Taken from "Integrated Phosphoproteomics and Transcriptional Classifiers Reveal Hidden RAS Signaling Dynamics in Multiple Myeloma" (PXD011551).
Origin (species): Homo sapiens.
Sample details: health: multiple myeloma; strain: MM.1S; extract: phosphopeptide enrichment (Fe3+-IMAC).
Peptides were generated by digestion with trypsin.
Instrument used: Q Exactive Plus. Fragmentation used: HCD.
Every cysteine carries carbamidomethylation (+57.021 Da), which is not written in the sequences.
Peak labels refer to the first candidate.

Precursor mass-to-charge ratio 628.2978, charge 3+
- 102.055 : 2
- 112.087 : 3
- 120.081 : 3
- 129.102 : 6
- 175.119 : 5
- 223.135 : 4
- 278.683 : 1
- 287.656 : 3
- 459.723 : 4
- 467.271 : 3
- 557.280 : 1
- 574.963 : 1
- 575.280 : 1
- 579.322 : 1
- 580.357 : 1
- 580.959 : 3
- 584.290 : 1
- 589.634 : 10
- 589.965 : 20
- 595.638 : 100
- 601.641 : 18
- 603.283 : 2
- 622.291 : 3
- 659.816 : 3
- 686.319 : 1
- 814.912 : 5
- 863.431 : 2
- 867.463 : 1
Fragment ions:
| m/z | ion |
|---|---|
| 102.055 | immonium E |
| 112.087 | immonium R-NH3 |
| 175.119 | y1 |
| 223.135 | y3++ |
| 287.656 | y4++ |
| 459.723 | y7++ |
| 467.271 | b4-H3PO4 |
| 557.280 | y4-NH3 |
| 580.357 | b5-H3PO4 |
| 595.638 | precursor-H3PO4+++ |
| 603.283 | y10++ |
| 622.291 | precursor-H2O+++ |
| 659.816 | y11++ |
| 686.319 | y5-NH3 |
| 814.912 | y14-H3PO4++ |
| 867.463 | b8-H3PO4 |
ID: RLQS[Phospho]IGTENTEENRR
Probability: 99%
PTMs: phosphorylation on S4; Calculated monoisotopic mass: 1881.8694 Da; Share of listed intensity explained: 68%